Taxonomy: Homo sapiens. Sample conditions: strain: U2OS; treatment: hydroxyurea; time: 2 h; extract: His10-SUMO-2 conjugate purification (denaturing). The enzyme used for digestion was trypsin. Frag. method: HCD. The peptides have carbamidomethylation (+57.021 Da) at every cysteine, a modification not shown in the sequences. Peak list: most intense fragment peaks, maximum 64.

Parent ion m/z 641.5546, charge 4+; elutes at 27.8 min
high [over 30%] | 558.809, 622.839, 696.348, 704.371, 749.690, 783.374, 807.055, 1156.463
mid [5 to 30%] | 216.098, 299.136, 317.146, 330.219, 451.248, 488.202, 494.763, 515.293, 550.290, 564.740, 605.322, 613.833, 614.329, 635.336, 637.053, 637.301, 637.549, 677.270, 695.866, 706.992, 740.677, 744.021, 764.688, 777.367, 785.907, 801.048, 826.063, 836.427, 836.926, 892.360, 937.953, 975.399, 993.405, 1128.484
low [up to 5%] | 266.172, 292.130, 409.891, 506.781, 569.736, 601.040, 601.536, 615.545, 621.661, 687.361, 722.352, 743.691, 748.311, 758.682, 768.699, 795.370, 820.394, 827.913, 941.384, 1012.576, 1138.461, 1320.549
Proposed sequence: SGATCGRSDTYYQSPTGDRIRSK 0.99
PTMs: only the fixed ones | Monoisotopic mass: 2562.1881 Da | Error: +0.5 ppm | Explained intensity: 77% | Bonds covered: 12 of 22 | Protein match: Methyl-CpG-binding domain protein 1 (MBD1, Q9UIS9) | Observed mass: 2562.189 Da | Order not fixed by the main ion series: G6-D9, P15-D18, R19-K23
Fragment matches:
  783.374 y20 3+
  704.371 y12 2+
  622.839 y11 2+
  558.809 y10 2+
  749.690 y19 3+
  696.348 y18 3+
  1156.463 b11
  807.055 y21 3+
  515.293 y9 2+
  826.063 y22 3+
  216.098 b3
  993.405 b10
  614.329 y11-NH3 2+
  785.907 y13 2+
  613.833 y11-H2O 2+
  637.549 parent-NH3 4+ M+1
  836.926 y14 2+ M+1
  330.219 y5 2+
  299.136 b4-H2O
  975.399 b10-H2O
  836.427 y14 2+
  637.301 parent-NH3 4+
  892.360 b9
  488.202 b10-H2O 2+
  637.053 parent-H2O 4+
  317.146 b4
  292.130 int. YQ
  506.781 y9-NH3 2+
  569.736 b11-H2O 2+
  1138.461 b11-H2O
  827.913 y14-NH3 2+